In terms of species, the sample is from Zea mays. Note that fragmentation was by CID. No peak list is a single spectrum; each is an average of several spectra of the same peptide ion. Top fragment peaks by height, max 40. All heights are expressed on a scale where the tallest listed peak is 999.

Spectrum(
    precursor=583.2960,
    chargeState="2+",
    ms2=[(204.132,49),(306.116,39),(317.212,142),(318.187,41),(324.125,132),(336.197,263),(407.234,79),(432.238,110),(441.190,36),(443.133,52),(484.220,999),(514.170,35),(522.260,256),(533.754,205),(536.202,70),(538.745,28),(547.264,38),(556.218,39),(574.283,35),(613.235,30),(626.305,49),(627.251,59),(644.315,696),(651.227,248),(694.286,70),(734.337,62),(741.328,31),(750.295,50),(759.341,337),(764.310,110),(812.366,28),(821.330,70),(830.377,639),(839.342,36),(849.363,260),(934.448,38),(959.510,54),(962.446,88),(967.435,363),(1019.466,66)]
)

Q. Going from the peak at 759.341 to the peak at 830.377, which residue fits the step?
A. Taking the difference yields 71.036, in agreement with alanine (A), residue mass 71.037.

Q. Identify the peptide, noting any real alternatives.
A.
#1 VVHADPDDLGK - 99%

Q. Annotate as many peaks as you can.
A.
y_2: 204.13
y_3: 317.21
b_3-18: 318.19
int HAD: 324.13
b_3: 336.20
b_4: 407.23
y_4: 432.24
int PDDL: 441.19
int DPDD: 443.13
y_9^2: 484.22
b_5: 522.26
y_10^2: 533.75
y_5: 547.26
precursor-18^2: 574.28
y_6-18: 626.31
y_6: 644.32
b_7: 734.34
y_7-18: 741.33
y_7: 759.34
y_8-18: 812.37
y_8: 830.38
b_8: 849.36
a_9: 934.45
b_9: 962.45
y_9: 967.44
b_10: 1019.47

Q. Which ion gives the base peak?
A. m/z 484.220 is y_9^2: the last 9 residues (HADPDDLGK), charge 2+.

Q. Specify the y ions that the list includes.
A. y2, y3, y4, y5, y6, y7, y8, y9 and y10.